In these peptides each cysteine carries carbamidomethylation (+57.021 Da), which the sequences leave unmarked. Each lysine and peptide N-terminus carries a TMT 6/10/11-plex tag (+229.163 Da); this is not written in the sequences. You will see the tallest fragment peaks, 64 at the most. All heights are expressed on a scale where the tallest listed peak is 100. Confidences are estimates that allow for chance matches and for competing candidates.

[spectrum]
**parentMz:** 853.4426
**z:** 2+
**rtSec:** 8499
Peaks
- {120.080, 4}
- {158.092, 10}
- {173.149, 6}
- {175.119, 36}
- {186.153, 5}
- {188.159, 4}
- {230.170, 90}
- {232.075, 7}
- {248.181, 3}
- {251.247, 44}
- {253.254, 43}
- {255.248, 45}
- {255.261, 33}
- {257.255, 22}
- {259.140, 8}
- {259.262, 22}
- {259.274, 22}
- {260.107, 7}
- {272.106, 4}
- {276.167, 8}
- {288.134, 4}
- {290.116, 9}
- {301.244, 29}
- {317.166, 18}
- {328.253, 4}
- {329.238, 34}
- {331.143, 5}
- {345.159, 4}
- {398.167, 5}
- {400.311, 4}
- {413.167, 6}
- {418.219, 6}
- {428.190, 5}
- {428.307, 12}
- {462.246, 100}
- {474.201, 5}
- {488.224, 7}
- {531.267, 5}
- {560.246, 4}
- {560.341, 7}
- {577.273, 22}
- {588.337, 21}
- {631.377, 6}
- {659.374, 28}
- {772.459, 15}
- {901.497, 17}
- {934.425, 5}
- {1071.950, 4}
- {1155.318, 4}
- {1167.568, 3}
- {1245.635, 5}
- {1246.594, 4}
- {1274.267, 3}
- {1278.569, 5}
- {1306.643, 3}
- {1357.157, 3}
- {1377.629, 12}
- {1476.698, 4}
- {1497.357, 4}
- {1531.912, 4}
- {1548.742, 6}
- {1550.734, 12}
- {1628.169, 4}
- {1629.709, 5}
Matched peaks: y1-NH3 = 158.09, y1 = 175.12, intact tag = 230.17, internal CA = 232.08, y2-NH3 = 259.14, internal VC = 260.11, y2 = 276.17, internal WT = 288.13, a1 = 301.24, b1 = 329.24, internal VCA = 331.14, internal CAI = 345.16, a2 = 400.31, b2 = 428.31, y3 = 462.25, internal CAIE = 474.20, y4-NH3 = 560.25, a3 = 560.34, y4 = 577.27, b3 = 588.34, a4 = 631.38, b4 = 659.37, b5 = 772.46, b6 = 901.50, y7 = 934.43, y10 = 1278.57
Rank 1: VVCAIEVEN[+0.9840]WTR
Certainty: 99%
Elemental formula: C72[13C]4H121N18[15N]O23S
Calculated monoisotopic mass: 1704.8708 Da
Mass error: -0.1 ppm
Explained intensity: 55%
Bonds covered: 10 of 11
From protein: Uncharacterized protein (MGAL_10B016888, A0A8B6EW25)
Protein positions: 56-67

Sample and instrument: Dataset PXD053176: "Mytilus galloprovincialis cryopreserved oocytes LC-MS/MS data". Sample organism: Mytilus galloprovincialis. Sample details: material: oocytes; multiplexed conditions: seawater control, DMSO 1.5 M, ethylene glycol 1.5 M, each cryoprotectant with flash freezing or monitored slow freezing; fraction: 4. The enzyme used for digestion was trypsin. Instrument of acquisition: LTQ Orbitrap Elite.